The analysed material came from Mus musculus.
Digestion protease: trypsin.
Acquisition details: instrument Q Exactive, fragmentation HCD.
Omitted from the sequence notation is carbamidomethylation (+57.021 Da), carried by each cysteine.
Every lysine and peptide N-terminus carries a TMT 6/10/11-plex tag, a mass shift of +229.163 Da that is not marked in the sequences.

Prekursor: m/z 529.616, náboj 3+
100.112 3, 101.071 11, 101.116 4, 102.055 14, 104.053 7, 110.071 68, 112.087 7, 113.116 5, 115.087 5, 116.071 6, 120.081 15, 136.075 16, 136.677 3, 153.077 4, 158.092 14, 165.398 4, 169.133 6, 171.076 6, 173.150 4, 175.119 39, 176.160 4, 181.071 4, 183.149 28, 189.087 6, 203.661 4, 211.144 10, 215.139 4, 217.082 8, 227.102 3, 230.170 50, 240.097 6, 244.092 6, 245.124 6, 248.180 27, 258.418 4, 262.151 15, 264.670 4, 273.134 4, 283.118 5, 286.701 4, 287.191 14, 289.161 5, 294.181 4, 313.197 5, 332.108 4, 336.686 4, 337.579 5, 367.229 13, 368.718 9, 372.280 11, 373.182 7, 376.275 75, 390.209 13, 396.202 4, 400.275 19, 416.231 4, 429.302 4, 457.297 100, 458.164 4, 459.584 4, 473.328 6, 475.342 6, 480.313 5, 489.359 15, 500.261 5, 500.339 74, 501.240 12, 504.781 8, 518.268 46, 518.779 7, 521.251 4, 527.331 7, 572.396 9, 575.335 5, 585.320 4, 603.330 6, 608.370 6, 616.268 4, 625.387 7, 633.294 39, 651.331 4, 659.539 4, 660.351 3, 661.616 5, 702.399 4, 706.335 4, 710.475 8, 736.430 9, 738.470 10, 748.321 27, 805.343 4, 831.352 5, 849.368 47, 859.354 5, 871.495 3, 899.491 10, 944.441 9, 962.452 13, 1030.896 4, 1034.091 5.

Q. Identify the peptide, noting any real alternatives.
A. {"GLGAPLTDDQQSR": "99%"}

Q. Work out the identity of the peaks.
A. 101.071 imm. Q; 112.087 imm. R-NH3; 158.092 y1-NH3; 175.119 y1; 230.170 cleaved tag; 245.124 y2-NH3; 262.151 y2; 287.191 b1; 332.108 TDD internal; 372.280 a2; 373.182 y3-NH3; 390.209 y3; 400.275 b2; 429.302 a3; 457.297 b3; 500.261 y4-H2O; 501.240 y4-NH3; 518.268 y4; 521.251 y9-H2O^2; 616.268 y5-NH3; 625.387 b5; 633.294 y5; 710.475 a6; 738.470 b6; 748.321 y6; 831.352 y7-H2O; 849.368 y7; 944.441 y8-H2O; 962.452 y8